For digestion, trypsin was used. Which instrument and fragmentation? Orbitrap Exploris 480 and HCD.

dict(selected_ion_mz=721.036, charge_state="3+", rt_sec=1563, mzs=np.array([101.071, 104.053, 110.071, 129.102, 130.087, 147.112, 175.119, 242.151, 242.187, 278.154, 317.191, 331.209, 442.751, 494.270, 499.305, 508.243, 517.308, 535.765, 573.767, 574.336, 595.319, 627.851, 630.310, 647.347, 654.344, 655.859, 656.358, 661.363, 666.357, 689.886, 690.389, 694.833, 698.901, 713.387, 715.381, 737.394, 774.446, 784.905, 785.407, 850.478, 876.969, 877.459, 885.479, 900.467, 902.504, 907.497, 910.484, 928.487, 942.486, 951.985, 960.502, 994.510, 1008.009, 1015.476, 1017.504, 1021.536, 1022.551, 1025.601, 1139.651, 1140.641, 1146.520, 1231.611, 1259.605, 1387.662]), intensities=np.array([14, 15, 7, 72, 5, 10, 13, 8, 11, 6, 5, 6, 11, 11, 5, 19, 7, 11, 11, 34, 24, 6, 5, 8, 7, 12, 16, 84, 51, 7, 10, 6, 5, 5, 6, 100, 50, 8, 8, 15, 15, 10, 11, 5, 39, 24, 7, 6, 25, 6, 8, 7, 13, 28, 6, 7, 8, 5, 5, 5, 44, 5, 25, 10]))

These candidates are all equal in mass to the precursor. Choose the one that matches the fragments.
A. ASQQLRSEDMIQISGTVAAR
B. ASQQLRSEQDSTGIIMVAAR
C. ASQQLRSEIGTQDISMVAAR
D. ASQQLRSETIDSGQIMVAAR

A, peptide ASQQLRSEDMIQISGTVAAR. b and y ions matched to peaks: 14 for A, 4 for B, 3 for C and 3 for D.

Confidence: highly likely, 90%
Fragment assignments:
- 175.119: y1
- 317.191: y3
- 517.308: y5
- 574.336: y6
- 661.363: y7
- 774.446: y8
- 902.504: y9
- 1015.476: b9
- 508.243: b9^2
- 1146.520: b10
- 573.767: b10^2
- 1259.605: b11
- 630.310: b11^2
- 1387.662: b12
- 885.479: y9-NH3
- 442.751: y9-H2O^2
- 1231.611: a11
- 242.151: internal-QL
- 101.071: immonium Q
- 104.053: immonium M
Looks chimeric with: IKVGKVDVDANNGLAATYGVR/3 at m/z 720.73, with b2 242.187, y3 331.209, y4 494.270, y5 595.319, y6 666.357, y7 737.394, y8 850.478, y9 907.497, y10 1021.536, b10 1025.601